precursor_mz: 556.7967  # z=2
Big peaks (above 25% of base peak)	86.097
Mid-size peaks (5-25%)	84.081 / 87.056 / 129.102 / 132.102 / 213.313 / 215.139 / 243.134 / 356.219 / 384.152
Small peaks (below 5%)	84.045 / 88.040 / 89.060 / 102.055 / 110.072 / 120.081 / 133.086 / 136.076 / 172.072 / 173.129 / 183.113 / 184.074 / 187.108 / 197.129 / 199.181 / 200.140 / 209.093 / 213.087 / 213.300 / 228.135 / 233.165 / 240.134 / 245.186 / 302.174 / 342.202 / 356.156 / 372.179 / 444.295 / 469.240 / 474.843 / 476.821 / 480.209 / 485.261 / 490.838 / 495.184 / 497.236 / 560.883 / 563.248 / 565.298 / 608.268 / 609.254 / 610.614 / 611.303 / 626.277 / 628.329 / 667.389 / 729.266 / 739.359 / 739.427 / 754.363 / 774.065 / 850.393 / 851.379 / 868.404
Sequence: LEIEPDGNIL
Estimated probability: 0.99
Formula: C49H81N11O18 | Calculated monoisotopic mass: 1111.5761 Da | Matched intensity: 69% | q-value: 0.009 | Protein match: Ninein (NIN, Q8N4C6) | Location: 1355-1364 | Measured neutral mass: 1111.579 Da | Residues the ladder does not order: L1-E2, P5-G7
Fragment ions: {"86.097": "immonium L/I", "243.134": "b2", "132.102": "y1", "384.152": "internal-PDGN", "215.139": "a2", "87.056": "immonium N", "356.219": "b3", "497.236": "internal-PDGNI", "102.055": "immonium E", "84.045": "immonium E-H2O", "213.087": "internal-PD", "868.404": "b8", "245.186": "y2", "485.261": "b4", "228.135": "internal-NI", "342.202": "y3-NH3", "851.379": "b8-NH3", "200.140": "internal-NI-CO", "754.363": "b7", "628.329": "y6", "172.072": "internal-GN", "611.303": "y6-NH3", "372.179": "internal-EIE", "88.040": "immonium D", "739.359": "y7-H2O", "850.393": "b8-H2O"}

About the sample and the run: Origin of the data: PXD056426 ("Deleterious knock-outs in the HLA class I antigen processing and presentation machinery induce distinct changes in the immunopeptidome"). Taxonomy: Homo sapiens. Sample conditions: strain: HAP1; material: cultured cells; extract: HLA class I immunopeptides (W6/32 immunoprecipitation). Enzyme field: none; sample not digested. Acquisition: HCD on Q Exactive HF.